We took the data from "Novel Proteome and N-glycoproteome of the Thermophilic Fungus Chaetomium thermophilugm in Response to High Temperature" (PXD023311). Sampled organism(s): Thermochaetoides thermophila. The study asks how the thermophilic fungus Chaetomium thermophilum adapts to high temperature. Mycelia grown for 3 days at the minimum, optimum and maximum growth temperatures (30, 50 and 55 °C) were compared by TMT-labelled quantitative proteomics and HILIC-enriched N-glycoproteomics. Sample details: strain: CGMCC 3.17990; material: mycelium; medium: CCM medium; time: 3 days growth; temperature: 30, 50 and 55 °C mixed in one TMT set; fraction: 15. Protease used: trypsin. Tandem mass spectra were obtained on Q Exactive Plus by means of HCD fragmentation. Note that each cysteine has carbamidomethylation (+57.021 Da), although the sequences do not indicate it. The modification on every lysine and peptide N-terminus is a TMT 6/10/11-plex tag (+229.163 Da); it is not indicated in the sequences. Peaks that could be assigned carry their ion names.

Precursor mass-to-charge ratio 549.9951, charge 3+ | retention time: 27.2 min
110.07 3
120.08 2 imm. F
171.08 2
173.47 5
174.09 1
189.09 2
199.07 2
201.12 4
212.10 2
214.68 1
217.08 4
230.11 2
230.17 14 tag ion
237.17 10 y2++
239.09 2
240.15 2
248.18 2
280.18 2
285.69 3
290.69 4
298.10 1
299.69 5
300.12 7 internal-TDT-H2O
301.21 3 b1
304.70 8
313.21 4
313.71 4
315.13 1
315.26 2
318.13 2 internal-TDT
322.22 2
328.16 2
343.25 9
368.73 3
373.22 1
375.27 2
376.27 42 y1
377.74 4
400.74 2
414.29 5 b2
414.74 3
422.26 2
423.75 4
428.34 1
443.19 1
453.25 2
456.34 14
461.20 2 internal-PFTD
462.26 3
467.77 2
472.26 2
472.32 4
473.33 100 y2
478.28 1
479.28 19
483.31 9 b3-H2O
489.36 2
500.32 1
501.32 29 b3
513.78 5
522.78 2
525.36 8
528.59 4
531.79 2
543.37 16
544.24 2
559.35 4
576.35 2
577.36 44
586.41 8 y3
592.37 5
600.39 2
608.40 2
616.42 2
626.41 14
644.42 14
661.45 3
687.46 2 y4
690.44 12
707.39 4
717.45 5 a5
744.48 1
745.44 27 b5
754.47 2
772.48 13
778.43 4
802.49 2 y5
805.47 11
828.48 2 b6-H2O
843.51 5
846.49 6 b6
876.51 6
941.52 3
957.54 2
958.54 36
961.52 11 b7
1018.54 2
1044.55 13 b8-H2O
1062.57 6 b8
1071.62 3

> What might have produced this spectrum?
ALSPFTDTLPK
Certainty: confident, 99%

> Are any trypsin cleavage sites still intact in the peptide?
None.